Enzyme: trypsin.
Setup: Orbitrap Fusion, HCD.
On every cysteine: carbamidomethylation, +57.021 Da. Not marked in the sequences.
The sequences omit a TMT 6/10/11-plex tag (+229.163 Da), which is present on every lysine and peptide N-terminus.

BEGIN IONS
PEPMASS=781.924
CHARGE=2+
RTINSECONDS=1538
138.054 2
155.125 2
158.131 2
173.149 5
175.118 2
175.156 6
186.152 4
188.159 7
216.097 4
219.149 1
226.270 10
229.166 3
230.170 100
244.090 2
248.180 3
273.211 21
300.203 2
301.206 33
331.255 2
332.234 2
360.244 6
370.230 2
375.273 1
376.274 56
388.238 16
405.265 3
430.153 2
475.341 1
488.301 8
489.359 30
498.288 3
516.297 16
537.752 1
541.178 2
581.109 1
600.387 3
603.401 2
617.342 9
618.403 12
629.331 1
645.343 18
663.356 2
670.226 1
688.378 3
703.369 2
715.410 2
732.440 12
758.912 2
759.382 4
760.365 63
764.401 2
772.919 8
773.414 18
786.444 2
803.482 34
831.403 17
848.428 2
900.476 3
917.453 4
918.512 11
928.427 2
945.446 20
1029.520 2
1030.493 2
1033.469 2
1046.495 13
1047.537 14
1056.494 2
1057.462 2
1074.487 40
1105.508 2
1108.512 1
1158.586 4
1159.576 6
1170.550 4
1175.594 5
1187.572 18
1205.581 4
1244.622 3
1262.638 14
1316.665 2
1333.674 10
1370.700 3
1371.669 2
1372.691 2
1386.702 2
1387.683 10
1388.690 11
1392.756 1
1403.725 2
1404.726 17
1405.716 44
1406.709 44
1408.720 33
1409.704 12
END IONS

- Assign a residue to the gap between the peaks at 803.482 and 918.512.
  The spacing comes out at 115.030. That corresponds to aspartate (D), residue mass 115.027.

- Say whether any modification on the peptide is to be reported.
  No, none.

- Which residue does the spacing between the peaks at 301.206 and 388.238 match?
  The peaks are 87.032 apart, matching serine (S) with residue mass 87.032.

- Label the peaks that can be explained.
  216.097 int. SQ; 230.170 intact tag; 244.090 int. NE; 273.211 a1; 301.206 b1; 360.244 a2; 370.230 b2-H2O; 376.274 y1; 388.238 b2; 430.153 int. EDAN; 488.301 a3; 489.359 y2; 498.288 b3-H2O; 516.297 b3; 600.387 y3-H2O; 617.342 a4; 618.403 y3; 645.343 b4; 715.410 y4-NH3; 732.440 y4; 760.365 b5; 772.919 precursor-H2O(2+); 773.414 precursor-NH3(2+); 803.482 y5; 831.403 b6; 917.453 a7; 918.512 y6; 928.427 b7-NH3; 945.446 b7; 1046.495 a8; 1057.462 b8-NH3; 1074.487 b8; 1158.586 y8-NH3; 1159.576 a9; 1170.550 b9-NH3; 1187.572 b9; 1244.622 y9-H2O; 1262.638 y9

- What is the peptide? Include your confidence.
  ASQEDANEIK (prob. 99%)

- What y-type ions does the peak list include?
  y1, y2, y3, y4, y5, y6 and y9.

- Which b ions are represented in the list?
  b1, b2, b3, b4, b5, b6, b7, b8 and b9.

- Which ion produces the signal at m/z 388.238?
  It is b2 at m/z 388.238: the first 2 residues (AS), charge 1+.

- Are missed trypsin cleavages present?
  The peptide contains none.